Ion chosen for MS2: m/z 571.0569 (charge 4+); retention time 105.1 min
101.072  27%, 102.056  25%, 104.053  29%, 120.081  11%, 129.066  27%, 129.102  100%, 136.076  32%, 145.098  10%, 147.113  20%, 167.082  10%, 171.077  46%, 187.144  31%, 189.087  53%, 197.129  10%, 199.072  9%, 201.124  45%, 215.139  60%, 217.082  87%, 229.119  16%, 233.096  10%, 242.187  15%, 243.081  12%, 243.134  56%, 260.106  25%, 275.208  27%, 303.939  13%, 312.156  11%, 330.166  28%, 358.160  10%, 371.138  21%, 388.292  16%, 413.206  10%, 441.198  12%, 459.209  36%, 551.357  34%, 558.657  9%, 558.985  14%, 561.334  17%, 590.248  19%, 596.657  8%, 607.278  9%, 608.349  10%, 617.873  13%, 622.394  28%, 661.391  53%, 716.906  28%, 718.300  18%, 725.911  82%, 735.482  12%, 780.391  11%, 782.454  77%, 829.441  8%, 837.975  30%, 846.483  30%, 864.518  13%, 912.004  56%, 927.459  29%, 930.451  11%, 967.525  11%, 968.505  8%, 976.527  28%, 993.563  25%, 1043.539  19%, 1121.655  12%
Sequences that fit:
- TDLEMQIESLKEELAYLKK (very high)
Error: +2.7 ppm
Explained intensity: 79%
Bond coverage: 17 of 18
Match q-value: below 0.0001
Protein: Keratin, type I cytoskeletal 19 (Krt19, P19001)
Taxon: Mus musculus
Neutral mass: 2280.198 Da
Stretches of unproven order: T1-D2
Explained peaks:
y1-H2O 129.102
b2 217.082
y12^2+ 725.911
y13^2+ 782.454
internal-LE-CO 215.139
internal-LE 243.134
y15^2+ 912.004
y11^2+ 661.391
a2 189.087
internal-SL 201.124
b4 459.209
y4 551.357
Imm-Y 136.076
y14-NH3^2+ 837.975
y14^2+ 846.483
Imm-M 104.053
y5 622.394
y16^2+ 976.527
y12-H2O^2+ 716.906
b3 330.166
Imm-Q 101.072
y2 275.208
internal-MQ 260.106
y8 993.563
Imm-E 102.056
y1 147.113
b5 590.248
b6 718.300
y9^2+ 561.334
y3 388.292
internal-DL 229.119
internal-LK 242.187
y10^2+ 617.873
y7 864.518
y9 1121.655
y6 735.482
b4-H2O 441.198
b3-H2O 312.156
y16-H2O^2+ 967.525
internal-DLE 358.160
b2-H2O 199.072

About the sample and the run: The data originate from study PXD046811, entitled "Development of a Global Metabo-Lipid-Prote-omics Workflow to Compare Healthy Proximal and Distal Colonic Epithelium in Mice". The sample material stems from Mus musculus. Recorded for this sample: genotype: wild type; health: healthy. The digest was prepared with trypsin. The spectra come from Q Exactive HF-X, and fragmentation was by HCD.